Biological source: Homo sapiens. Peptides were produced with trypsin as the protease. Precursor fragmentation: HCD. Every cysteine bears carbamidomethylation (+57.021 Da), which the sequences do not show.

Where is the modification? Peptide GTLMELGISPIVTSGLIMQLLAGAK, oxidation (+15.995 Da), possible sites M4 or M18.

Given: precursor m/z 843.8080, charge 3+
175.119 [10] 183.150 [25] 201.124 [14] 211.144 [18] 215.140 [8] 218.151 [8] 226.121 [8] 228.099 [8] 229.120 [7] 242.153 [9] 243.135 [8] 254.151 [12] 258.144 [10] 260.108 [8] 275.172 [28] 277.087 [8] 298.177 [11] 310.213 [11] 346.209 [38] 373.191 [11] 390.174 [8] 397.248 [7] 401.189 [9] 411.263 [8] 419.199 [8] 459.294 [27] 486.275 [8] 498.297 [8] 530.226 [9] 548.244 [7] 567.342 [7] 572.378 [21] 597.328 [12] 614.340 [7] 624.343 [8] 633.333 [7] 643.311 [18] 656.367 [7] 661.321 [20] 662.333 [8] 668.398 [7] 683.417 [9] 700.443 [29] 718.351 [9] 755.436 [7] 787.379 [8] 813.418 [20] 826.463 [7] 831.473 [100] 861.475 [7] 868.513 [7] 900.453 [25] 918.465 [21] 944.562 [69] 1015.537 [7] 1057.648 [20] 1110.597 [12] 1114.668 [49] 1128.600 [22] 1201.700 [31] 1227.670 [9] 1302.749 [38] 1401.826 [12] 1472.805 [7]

It sits on M4: GTLM[+15.9949]ELGISPIVTSGLIMQLLAGAK. There is a fit between y_8 at 831.473, y_9 at 944.562 and y_11 at 1114.668 and M4, and none between y_8 at 831.473, y_9 at 944.562 and y_11 at 1114.668 and M18.

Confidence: 99%
Ions assigned:
- int PI-CO, 183.150
- y_2-NH3, 201.124
- int PI, 211.144
- int TL, 215.140
- y_2, 218.151
- int QL, 242.153
- int EL, 243.135
- b_3-H2O, 254.151
- y_3-NH3, 258.144
- int MQ, 260.108
- y_3, 275.172
- int M[+15.9949]E, 277.087
- int ISP, 298.177
- int PIV, 310.213
- y_4, 346.209
- int IMQ, 373.191
- int LM[+15.9949]E, 390.174
- int SPIV, 397.248
- b_4-H2O, 401.189
- int ISPI, 411.263
- b_4, 419.199
- y_5, 459.294
- int LIMQ, 486.275
- int PIVTS, 498.297
- b_5-H2O, 530.226
- b_5, 548.244
- y_6, 572.378
- b_6-CH4SO, 597.328
- a_6, 633.333
- b_6-H2O, 643.311
- b_6, 661.321
- y_7-NH3, 683.417
- y_7, 700.443
- b_7, 718.351
- b_8-H2O, 813.418
- y_8, 831.473
- b_9-H2O, 900.453
- b_9, 918.465
- y_9, 944.562
- y_10, 1057.648
- b_11-H2O, 1110.597
- y_11, 1114.668
- b_11, 1128.600
- y_12, 1201.700
- b_12, 1227.670
- y_13, 1302.749
- y_14, 1401.826